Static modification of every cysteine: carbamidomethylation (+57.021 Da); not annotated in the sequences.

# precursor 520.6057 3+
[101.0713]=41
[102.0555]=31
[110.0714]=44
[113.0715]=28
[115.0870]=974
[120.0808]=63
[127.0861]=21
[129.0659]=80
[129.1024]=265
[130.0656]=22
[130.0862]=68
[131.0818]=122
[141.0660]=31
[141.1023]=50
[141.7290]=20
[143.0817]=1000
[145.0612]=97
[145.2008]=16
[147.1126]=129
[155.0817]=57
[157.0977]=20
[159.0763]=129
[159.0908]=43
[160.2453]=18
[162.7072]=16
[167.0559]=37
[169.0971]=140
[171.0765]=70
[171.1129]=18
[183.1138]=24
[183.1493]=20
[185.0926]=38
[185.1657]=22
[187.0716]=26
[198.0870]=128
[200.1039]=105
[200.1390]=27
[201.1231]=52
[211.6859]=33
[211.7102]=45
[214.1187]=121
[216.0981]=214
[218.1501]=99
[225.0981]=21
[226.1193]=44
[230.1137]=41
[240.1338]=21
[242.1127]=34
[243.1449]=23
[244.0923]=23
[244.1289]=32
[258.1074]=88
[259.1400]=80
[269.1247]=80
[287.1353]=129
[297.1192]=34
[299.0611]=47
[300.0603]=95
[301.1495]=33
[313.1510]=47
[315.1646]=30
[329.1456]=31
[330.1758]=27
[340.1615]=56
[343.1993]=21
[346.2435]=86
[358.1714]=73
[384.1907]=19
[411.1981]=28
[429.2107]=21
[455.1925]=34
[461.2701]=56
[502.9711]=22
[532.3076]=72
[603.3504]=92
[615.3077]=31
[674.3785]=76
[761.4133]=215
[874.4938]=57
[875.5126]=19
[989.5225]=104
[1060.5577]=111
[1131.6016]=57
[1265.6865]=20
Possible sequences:
1) AAASGAAADLSAAADKAK [high]
Modified residues: none; Molecular formula: C64H110N20O25; Calculated mass: 1558.7951 Da; Error: +0.1 ppm; Explained intensity: 77%; Backbone bonds with an ion: 16 of 17; Protein match: LIPOPROTEIN (H16_A3341, Q0K6G1); Organism: Cupriavidus necator
Annotated peaks: 101.0713 int. GA-CO, 115.0870 a2, 129.0659 int. GA, 129.1024 y1-H2O, 130.0862 y1-NH3, 131.0818 int. AS-CO, 141.0660 int. AS-H2O, 143.0817 b2, 145.0612 int. SG, 147.1126 y1, 159.0763 int. AS, 187.0716 int. AD, 198.0870 int. ASG-H2O, 200.1039 int. GAA, 200.1390 y2-H2O, 201.1231 y2-NH3, 214.1187 b3, 216.0981 int. ASG, 218.1501 y2, 230.1137 int. AAS, 244.1289 int. DK, 258.1074 int. AAD, 287.1353 int. AASG, 301.1495 b4, 315.1646 int. ADK, 329.1456 int. AAAD, 330.1758 a5, 340.1615 b5-H2O, 343.1993 int. LSAA, 346.2435 y3, 358.1714 b5, 411.1981 b6-H2O, 429.2107 b6, 461.2701 y4, 532.3076 y5, 603.3504 y6, 674.3785 y7, 761.4133 y8, 874.4938 y9, 989.5225 y10, 1060.5577 y11, 1131.6016 y12

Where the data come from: Taxon: Cupriavidus necator H16. Experimental condition: strain: Re2058/pCB113 (derived from H16); material: promoter pull-down eluate from crude protein extract; medium: mineral salts medium with canola oil and urea; treatment: promoter DNA pull-down. The enzyme used for digestion was trypsin. The mass spectrometer was Q Exactive HF. Fragment m/z values are singly charged equivalents where a charge could be assigned, and as recorded otherwise.